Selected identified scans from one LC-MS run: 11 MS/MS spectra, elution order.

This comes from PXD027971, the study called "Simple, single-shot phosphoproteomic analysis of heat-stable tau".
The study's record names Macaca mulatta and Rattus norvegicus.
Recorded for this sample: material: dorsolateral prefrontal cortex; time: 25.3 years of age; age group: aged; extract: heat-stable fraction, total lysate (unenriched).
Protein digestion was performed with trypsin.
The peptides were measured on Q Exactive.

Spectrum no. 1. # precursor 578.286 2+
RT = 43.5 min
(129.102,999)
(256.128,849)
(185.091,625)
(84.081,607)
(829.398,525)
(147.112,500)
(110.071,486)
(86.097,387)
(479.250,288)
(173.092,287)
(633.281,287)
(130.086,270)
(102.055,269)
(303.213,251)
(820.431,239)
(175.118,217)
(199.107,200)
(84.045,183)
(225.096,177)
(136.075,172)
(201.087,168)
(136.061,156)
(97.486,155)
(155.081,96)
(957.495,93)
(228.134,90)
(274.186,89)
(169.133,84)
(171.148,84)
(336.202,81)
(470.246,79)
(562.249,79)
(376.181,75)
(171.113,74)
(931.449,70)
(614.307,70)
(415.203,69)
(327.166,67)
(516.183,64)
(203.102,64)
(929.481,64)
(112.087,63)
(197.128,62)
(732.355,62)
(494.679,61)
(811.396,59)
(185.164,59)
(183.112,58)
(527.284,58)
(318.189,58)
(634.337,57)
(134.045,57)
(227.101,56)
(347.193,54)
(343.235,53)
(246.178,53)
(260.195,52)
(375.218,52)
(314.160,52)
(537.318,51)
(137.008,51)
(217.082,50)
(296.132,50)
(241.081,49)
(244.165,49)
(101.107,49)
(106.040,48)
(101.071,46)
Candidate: [Acetyl]-AAAAPVAADNDK (confident)
Share of listed intensity explained: 47%
Cleavages seen: 8 of 11
Taxon: Macaca mulatta
Measured neutral mass: 1154.557 Da
Residues the ladder does not order: A1-A2, A8-D9, N10-D11
Matched peaks:
129.102	y1-H2O
256.128	b3
185.091	b2
84.081	immonium K-NH3
829.398	y8
147.112	y1
633.281	y6
130.086	y1-NH3
228.134	a3
562.249	y5
376.181	y3
415.203	y8++
327.166	b4
732.355	y7
811.396	y8-H2O
101.107	immonium K

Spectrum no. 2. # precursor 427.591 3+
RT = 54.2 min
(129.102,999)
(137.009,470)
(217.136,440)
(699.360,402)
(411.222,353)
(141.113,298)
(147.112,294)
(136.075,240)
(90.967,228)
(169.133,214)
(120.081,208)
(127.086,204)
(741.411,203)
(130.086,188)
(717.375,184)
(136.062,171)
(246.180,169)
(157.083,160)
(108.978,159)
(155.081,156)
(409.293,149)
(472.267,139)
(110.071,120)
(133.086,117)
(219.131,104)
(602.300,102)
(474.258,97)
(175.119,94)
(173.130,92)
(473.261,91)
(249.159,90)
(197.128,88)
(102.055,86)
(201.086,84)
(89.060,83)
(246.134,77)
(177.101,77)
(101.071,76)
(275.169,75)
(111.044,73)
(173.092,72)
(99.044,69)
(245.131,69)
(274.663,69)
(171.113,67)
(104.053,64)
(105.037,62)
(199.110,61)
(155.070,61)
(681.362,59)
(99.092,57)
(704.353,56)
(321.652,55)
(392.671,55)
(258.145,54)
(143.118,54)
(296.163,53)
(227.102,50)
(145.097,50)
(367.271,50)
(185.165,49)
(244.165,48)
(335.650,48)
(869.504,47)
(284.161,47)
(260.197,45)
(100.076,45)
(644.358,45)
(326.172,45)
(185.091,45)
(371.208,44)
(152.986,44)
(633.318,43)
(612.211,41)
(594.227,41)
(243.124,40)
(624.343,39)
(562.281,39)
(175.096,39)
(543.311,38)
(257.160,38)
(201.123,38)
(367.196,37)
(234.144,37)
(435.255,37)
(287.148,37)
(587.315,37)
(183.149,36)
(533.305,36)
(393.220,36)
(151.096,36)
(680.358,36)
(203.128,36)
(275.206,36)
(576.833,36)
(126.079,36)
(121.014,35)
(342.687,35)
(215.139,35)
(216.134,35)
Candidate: KSPVKPTAPEVK (fairly confident)
Share of listed intensity explained: 22%
Cleavages seen: 8 of 11
Measured neutral mass: 1279.751 Da
Residues the ladder does not order: P3-V4, A8-E10
Matched peaks:
129.102	y1-H2O
147.112	y1
741.411	y7
130.086	y1-NH3
246.180	y2
102.055	immonium E
199.110	b2-NH3
296.163	b3-NH3
869.504	y8
644.358	y6
371.208	y7++
543.311	y5
435.255	y8++
576.833	y11++
216.134	b2

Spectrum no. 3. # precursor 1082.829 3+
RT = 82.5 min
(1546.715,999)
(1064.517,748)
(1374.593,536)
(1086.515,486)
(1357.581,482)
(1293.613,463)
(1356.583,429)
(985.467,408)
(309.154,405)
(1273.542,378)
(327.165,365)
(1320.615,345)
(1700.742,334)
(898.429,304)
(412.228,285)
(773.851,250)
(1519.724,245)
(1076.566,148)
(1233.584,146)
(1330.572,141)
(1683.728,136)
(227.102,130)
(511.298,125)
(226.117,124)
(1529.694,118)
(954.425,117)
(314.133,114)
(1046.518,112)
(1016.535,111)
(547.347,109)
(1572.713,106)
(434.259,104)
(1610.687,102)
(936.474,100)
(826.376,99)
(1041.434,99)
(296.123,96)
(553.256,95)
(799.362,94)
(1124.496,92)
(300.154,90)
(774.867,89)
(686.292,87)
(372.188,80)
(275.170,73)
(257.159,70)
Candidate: TNSDSALHQSTMTPTQPESFTSGSQDVHQK (fairly confident)
Share of listed intensity explained: 73%
Cleavages seen: 14 of 29
Measured neutral mass: 3245.465 Da
Residues the ladder does not order: T1-H8, S10-M12, P14-T15, P17-E18, G23-D26, Q29-K30
Matched peaks:
1546.715	y14
1374.593	b13
1086.515	y10
1357.581	b13-NH3
1356.583	b13-H2O
985.467	y9
309.154	internal PTQ-H2O
1273.542	b12
327.165	internal PTQ
1320.615	y12
1700.742	b16
898.429	y8
412.228	y3
773.851	y14++
1233.584	y11
1683.728	b16-NH3
227.102	internal PE
511.298	y4
226.117	internal QP
1529.694	y14-NH3
954.425	b9
314.133	internal PES
1572.713	b15
826.376	b8
296.123	internal PES-H2O
553.256	internal PTQPE
1124.496	b11-H2O
300.154	internal TPT
275.170	y2
257.159	y2-H2O

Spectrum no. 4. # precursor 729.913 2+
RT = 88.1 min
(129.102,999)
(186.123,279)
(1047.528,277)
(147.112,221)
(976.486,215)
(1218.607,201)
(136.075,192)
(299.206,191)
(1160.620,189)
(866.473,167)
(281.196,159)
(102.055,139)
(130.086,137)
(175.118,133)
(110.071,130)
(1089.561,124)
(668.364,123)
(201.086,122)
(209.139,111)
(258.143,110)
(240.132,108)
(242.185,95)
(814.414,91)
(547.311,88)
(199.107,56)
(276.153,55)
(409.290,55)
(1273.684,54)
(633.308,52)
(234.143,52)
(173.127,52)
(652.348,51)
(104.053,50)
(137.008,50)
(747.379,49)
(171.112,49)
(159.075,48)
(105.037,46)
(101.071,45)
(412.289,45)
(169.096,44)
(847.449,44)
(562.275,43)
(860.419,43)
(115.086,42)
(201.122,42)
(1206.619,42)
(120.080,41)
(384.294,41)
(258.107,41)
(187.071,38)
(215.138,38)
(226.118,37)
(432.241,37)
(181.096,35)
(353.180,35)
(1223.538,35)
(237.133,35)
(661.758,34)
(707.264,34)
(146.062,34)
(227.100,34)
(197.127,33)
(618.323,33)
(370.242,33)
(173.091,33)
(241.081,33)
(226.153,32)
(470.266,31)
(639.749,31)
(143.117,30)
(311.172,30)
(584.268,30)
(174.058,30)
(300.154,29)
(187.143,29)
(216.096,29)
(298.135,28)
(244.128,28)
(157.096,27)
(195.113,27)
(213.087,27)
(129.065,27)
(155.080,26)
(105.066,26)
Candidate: GKLLATQEAAELSK (confident)
Share of listed intensity explained: 46%
Cleavages seen: 8 of 13
Measured neutral mass: 1457.811 Da
Residues the ladder does not order: G1-K2, T6-Q7, E8-A9, A10-L12
Matched peaks:
129.102	y1-H2O
186.123	b2
1047.528	y10
147.112	y1
976.486	y9
299.206	b3
1160.620	y11
281.196	b3-H2O
102.055	immonium E
130.086	y1-NH3
547.311	y5
1273.684	y12
234.143	y2
747.379	y7
101.071	immonium Q
412.289	b4
169.096	b2-NH3
384.294	a4

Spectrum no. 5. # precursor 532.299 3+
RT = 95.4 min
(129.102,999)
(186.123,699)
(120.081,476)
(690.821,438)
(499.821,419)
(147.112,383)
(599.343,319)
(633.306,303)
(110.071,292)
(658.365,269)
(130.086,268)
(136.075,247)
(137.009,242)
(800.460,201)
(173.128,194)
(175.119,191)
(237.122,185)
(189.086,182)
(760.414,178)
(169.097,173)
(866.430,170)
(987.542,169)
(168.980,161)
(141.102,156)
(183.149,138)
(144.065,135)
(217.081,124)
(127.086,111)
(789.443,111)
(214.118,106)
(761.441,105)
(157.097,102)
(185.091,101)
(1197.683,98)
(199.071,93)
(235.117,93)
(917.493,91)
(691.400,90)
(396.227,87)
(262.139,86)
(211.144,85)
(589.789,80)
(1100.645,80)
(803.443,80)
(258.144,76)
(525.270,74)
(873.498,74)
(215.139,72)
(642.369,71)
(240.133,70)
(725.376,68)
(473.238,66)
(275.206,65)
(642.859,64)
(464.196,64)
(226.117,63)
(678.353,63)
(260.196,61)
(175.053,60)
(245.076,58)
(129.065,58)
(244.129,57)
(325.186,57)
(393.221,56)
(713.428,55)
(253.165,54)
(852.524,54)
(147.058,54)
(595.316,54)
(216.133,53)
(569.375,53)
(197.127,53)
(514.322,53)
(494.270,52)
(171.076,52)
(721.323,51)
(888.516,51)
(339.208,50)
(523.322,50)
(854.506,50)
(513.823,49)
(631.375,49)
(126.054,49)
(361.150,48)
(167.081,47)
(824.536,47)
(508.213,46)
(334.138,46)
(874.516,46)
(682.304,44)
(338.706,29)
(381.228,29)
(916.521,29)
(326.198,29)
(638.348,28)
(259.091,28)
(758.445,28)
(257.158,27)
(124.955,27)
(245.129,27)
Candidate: NVPSPLNLEEVQKK (confident)
Share of listed intensity explained: 30%
Cleavages seen: 10 of 13
Measured neutral mass: 1593.875 Da
Residues the ladder does not order: N1-V2, E10-Q12
Matched peaks:
129.102	y1-H2O
186.123	a2
147.112	y1
599.343	y10++
130.086	y1-NH3
760.414	y6
987.542	y8
214.118	b2
1197.683	y10
1100.645	y9
873.498	y7
275.206	y2
642.859	y11++
325.186	internal PLN
494.270	y8++
631.375	y5

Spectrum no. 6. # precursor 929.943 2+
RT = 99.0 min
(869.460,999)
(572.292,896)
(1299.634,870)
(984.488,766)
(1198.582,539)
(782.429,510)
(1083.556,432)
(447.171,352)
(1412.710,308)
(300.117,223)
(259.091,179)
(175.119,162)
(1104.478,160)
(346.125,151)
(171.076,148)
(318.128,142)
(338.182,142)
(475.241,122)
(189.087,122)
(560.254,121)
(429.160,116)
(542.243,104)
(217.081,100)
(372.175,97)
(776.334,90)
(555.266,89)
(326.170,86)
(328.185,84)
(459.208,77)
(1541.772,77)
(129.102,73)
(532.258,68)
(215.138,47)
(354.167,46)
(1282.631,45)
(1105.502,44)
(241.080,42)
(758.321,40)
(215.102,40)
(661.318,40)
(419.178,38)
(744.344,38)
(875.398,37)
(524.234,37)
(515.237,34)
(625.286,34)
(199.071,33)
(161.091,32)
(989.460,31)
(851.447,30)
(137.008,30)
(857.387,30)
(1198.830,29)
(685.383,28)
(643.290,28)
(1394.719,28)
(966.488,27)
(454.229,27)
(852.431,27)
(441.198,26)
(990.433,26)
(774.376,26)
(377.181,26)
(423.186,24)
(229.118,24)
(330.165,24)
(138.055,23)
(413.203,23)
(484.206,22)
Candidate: TSEELTDVDSPLPHYR (confident)
Share of listed intensity explained: 89%
Cleavages seen: 14 of 15
Measured neutral mass: 1857.871 Da
Residues the ladder does not order: T1-S2
Matched peaks:
869.460	y7
572.292	y4
1299.634	y11
984.488	y8
1198.582	y10
782.429	y6
1083.556	y9
447.171	b4
1412.710	y12
300.117	b3-H2O
259.091	internal EE
175.119	y1
346.125	internal SEE
171.076	b2-H2O
318.128	b3
338.182	y2
475.241	y3
189.087	b2
560.254	b5
429.160	b4-H2O
542.243	b5-H2O
217.081	internal SE
372.175	internal EEL
776.334	b7
555.266	y4-NH3
459.208	internal SEEL
1541.772	y13
532.258	a5
215.138	internal LT
354.167	internal EEL-H2O
241.080	internal EE-H2O
758.321	b7-H2O
215.102	internal DV
419.178	a4
875.398	b8
199.071	internal SE-H2O
161.091	a2
851.447	y7-H2O
857.387	b8-H2O
685.383	y5
643.290	b6-H2O
852.431	y7-NH3
990.433	b9
330.165	internal LTD
413.203	internal DSPL

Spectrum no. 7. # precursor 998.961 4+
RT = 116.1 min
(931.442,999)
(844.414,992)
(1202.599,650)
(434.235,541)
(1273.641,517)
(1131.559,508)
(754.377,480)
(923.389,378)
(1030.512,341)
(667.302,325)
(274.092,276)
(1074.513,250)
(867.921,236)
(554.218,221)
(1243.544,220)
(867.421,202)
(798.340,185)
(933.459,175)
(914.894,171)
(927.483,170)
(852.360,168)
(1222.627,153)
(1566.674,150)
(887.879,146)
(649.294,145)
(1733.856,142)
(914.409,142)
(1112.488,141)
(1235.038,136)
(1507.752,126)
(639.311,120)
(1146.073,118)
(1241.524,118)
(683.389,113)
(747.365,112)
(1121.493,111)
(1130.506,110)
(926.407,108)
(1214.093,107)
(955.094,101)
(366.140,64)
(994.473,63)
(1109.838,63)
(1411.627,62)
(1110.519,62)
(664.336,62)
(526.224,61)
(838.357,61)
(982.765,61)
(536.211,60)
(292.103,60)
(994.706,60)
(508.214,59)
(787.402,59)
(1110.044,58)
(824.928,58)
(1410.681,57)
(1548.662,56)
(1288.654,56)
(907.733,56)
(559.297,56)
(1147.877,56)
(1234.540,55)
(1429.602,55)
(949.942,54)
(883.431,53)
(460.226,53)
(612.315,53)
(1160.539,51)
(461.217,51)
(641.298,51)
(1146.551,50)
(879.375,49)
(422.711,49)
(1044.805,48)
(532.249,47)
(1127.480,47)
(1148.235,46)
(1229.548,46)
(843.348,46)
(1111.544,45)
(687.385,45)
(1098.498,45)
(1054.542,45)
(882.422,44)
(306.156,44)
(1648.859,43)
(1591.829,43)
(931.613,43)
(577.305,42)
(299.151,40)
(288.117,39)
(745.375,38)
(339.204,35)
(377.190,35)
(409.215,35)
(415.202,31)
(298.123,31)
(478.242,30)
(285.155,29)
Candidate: EETGHLMQAEDTSHHAAPMSVPEPHAATVSPPTDGTTR (confident)
Share of listed intensity explained: 76%
Cleavages seen: 21 of 37
Measured neutral mass: 3991.815 Da
Residues the ladder does not order: E1-H5, A9-D11, T12-S13, P18-V21, P22-E23, P32-D34, G35-R38
Matched peaks:
931.442	y9
844.414	y8
1202.599	y12
434.235	y4
1273.641	y13
1131.559	y11
754.377	y15++
923.389	b17++
1030.512	y10
667.302	b6
1074.513	y21++
867.921	y17++ iso1
554.218	b5
1243.544	b23++
867.421	y17++
798.340	b7
914.894	b17-NH3++
852.360	b15++
1566.674	b14
887.879	b16++
649.294	b6-H2O
1733.856	y17
914.409	y9-NH3
1235.038	b23-NH3++
1507.752	y15
639.311	a6
1241.524	b11
747.365	y7
1121.493	b21-H2O++
1130.506	b21++
926.407	b8
1214.093	y24++
994.473	precursor-H2O++++
526.224	a5
536.211	b5-H2O
994.706	precursor-NH3++++
1110.044	y22++
1410.681	y14
1548.662	b14-H2O
1234.540	b23-H2O++
1429.602	b13
461.217	internal PEPH
641.298	internal PMSVPE
879.375	b16-NH3++
422.711	y8++
532.249	internal PEPHA
843.348	b15-H2O++
306.156	internal PHA
577.305	internal PHAATV
288.117	internal ETG
745.375	y15-H2O++
377.190	internal HAAP
415.202	internal PMSV
478.242	internal PHAAT

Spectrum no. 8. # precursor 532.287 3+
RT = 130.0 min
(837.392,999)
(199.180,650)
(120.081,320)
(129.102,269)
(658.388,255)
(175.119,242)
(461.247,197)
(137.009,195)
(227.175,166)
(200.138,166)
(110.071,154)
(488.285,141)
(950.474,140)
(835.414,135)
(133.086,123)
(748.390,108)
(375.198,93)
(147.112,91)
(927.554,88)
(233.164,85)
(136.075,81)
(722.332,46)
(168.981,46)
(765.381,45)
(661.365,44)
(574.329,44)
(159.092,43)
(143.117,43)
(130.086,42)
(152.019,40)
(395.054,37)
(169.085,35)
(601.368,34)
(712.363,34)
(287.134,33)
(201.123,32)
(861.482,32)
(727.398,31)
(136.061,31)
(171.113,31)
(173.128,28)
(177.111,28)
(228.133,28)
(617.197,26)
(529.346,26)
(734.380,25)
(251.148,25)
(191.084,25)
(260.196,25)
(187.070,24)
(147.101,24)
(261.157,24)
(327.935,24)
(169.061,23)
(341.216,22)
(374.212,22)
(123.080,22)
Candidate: LFSSLGELSSISAQR (confident)
Share of listed intensity explained: 20%
Cleavages seen: 8 of 14
Taxon: Macaca mulatta
Measured neutral mass: 1593.839 Da
Residues the ladder does not order: L1-F2, S3-E7, A13-Q14
Matched peaks:
120.081	immonium F
175.119	y1
461.247	y4
748.390	y7
233.164	a2
661.365	y6
574.329	y5
861.482	y8
734.380	b7
261.157	b2
374.212	y3

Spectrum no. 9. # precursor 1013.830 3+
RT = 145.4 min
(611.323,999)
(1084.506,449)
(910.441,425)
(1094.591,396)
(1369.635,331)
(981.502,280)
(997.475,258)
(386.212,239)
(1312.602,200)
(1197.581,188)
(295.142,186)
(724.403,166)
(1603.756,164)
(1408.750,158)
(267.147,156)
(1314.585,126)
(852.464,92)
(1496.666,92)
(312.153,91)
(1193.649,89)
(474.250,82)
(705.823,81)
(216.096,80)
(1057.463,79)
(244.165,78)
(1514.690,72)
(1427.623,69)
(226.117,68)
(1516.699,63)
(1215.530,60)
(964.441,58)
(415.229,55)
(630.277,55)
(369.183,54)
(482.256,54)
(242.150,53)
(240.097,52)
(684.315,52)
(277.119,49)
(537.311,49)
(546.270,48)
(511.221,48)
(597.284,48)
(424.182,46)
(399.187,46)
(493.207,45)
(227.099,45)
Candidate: VADPVDSSNLDTC[Carbamidomethyl]GSISQVIEQLPQPNR (fairly confident)
Share of listed intensity explained: 41%
Cleavages seen: 11 of 27
Measured neutral mass: 3038.468 Da
Residues the ladder does not order: V1-V5, S8-I16, S17-Q18, P24-Q25, P26-R28
Matched peaks:
611.323	y5
1094.591	y9
981.502	y8
386.212	y3
724.403	y6
1408.750	y12
852.464	y7
312.153	internal DPV
1193.649	y10
369.183	y3-NH3
482.256	b5
684.315	b7
597.284	b6
399.187	internal PVDS

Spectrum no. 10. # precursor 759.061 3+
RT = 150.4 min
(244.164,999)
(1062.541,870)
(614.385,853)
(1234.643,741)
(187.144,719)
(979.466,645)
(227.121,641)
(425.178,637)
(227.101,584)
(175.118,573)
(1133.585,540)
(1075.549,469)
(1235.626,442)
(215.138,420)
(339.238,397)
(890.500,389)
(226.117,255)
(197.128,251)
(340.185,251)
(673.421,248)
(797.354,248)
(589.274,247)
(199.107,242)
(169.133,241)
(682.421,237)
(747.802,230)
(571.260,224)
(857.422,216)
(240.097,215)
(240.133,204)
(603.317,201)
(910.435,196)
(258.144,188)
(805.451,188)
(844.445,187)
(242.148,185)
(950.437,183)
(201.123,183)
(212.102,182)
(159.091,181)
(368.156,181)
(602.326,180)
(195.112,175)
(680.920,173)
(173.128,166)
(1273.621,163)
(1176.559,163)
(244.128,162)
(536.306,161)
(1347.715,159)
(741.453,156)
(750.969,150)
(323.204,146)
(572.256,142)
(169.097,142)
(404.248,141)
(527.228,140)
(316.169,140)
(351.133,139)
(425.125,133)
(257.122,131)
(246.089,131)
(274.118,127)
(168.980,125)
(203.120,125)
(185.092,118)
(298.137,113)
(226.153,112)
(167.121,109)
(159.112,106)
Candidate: QQQGFPEILTAGDFEPLKEK (fairly confident)
Share of listed intensity explained: 35%
Cleavages seen: 9 of 19
Taxon: Macaca mulatta
Measured neutral mass: 2274.161 Da
Residues the ladder does not order: Q3-F5, P6-I8, G12-D13, F14-E15, P16-L17, K18-K20
Matched peaks:
1062.541	y9
614.385	y5
1234.643	y11
425.178	b4-NH3
1133.585	y10
339.238	internal PLK
890.500	y7
340.185	internal PEI
797.354	b7-H2O
589.274	b5
571.260	b5-H2O
240.097	b2-NH3
910.435	b8-H2O
258.144	y2-H2O
368.156	b3-NH3
1347.715	y12
572.256	b5-NH3
404.248	y3
257.122	b2

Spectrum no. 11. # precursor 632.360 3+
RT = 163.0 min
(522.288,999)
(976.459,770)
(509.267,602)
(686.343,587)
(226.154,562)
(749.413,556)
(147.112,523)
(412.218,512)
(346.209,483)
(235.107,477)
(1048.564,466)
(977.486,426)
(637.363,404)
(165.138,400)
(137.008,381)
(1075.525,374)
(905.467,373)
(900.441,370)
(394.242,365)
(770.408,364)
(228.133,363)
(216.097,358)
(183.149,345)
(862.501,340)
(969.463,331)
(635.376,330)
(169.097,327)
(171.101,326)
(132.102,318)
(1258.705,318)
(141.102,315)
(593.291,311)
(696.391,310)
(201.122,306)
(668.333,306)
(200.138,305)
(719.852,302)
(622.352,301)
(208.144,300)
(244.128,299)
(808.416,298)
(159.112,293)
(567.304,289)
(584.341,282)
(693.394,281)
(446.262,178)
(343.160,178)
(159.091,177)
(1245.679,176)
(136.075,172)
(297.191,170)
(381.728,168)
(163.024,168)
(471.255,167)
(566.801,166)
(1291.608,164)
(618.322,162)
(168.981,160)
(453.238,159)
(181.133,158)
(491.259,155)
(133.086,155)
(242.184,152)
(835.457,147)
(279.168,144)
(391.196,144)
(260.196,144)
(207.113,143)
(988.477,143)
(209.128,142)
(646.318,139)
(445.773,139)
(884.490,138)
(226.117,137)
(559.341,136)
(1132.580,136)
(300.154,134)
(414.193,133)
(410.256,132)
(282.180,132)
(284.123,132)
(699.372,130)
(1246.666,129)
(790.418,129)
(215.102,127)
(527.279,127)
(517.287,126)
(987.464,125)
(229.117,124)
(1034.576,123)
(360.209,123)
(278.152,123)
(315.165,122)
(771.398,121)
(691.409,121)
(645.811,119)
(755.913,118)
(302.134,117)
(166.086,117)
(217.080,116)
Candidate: KPPAKDPLADLNIKDFL (fairly confident)
Share of listed intensity explained: 31%
Cleavages seen: 10 of 16
Measured neutral mass: 1894.058 Da
Residues the ladder does not order: K1-P2, P3-A4, K5-D6, P7-L8, A9-D10, K14-D15
Matched peaks:
522.288	y4
509.267	internal PPAKD
226.154	b2
749.413	y6
412.218	internal PAKD
1048.564	y9
637.363	b6
394.242	b4
862.501	y7
635.376	y5
132.102	y1
1258.705	y11
622.352	internal PAKDPL
208.144	b2-H2O
343.160	internal DLN
297.191	internal PAK
471.255	internal NIKD
835.457	y15++
279.168	y2
391.196	internal KDF
209.128	b2-NH3
300.154	internal LAD
282.180	internal PLA
517.287	b10++
315.165	internal AKD